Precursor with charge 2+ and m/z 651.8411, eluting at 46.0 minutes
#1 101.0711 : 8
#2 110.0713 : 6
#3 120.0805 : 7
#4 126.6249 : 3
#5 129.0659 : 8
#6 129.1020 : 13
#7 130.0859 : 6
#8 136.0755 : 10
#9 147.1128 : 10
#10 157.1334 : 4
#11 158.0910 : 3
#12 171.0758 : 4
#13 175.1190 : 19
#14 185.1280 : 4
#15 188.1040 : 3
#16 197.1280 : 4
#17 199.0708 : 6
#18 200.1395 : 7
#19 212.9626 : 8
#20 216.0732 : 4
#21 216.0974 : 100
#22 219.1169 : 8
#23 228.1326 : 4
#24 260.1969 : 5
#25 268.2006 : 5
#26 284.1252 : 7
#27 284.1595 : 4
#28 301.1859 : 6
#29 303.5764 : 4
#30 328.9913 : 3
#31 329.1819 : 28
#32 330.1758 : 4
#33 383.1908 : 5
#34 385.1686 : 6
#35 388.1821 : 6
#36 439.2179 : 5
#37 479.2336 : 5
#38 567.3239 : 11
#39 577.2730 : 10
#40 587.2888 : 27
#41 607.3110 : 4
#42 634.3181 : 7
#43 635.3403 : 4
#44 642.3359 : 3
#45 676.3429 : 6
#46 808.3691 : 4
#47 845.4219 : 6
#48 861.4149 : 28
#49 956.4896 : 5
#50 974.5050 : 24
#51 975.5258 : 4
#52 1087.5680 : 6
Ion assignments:
  147.1128 y1
  577.2730 y5
  676.3429 y6
  861.4149 y8
  974.5050 y9
  216.0974 b2
  329.1819 b3
  129.1020 y1-H2O
  130.0859 y1-NH3
  199.0708 b2-NH3
  188.1040 a2
  301.1859 a3
  200.1395 int. NI-CO
  228.1326 int. NI
  101.0711 imm Q
  110.0713 imm H
  136.0755 imm Y
Leading candidate: TNILGQVGH(ox)GYK
How sure: low

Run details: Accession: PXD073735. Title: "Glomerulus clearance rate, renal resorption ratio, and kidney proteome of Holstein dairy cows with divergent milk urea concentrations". Species: Bos taurus. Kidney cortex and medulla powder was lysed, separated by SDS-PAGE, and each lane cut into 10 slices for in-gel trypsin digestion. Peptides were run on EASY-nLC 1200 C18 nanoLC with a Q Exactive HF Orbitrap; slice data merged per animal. The proteins had been digested by trypsin. What were the spectra measured on? Q Exactive HF.